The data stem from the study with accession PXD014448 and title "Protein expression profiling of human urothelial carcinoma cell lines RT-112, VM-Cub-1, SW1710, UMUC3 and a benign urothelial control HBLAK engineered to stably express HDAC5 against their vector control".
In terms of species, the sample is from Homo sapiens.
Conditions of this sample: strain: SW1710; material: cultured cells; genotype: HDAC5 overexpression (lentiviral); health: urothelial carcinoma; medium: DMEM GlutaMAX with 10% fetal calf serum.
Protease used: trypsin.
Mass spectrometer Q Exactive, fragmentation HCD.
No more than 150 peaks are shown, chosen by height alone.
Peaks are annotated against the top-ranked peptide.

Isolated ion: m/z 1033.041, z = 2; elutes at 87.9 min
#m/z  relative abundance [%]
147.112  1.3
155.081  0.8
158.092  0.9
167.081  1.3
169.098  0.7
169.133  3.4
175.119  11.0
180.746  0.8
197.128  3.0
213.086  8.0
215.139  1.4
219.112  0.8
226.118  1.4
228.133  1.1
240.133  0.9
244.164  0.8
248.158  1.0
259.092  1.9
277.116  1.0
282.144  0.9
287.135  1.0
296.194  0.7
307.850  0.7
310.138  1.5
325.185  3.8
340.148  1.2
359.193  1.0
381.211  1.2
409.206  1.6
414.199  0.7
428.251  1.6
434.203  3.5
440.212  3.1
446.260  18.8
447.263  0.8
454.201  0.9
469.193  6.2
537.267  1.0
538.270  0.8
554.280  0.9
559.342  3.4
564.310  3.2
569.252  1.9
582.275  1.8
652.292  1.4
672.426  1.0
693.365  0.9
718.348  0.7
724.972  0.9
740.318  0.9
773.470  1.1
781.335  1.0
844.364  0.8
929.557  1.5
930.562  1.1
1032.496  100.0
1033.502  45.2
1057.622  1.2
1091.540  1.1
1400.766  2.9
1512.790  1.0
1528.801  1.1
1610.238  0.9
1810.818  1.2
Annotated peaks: y1 +K at 147.112; y2 +T at 248.158; y4 +PT at 446.260; y5 +L at 559.342; y6 +L at 672.426; y7 +T at 773.470; y9 +GV at 929.557; y10 +Q at 1057.622; y13 +DEV at 1400.766; y14 +Q at 1528.801; b3 +GAP at 226.118; b6 +DPV at 537.267; y4-H2O at 428.251; int(PDP) at 310.138; int(PVQ) at 325.185; int(PDPV) at 409.206; int(EVQG) at 414.199; int(DPVQ) at 440.212; int(PVQDE) at 569.252; int(PDPVQD) at 652.292; y4 M+1 at 447.263; y9 M+1 at 930.562
Top candidate: GAPDPVQDEVQGVTLLPTTK [99%]
Mods: none; Theoretical neutral mass: 2064.0739 Da; Measured neutral mass: 2064.067 Da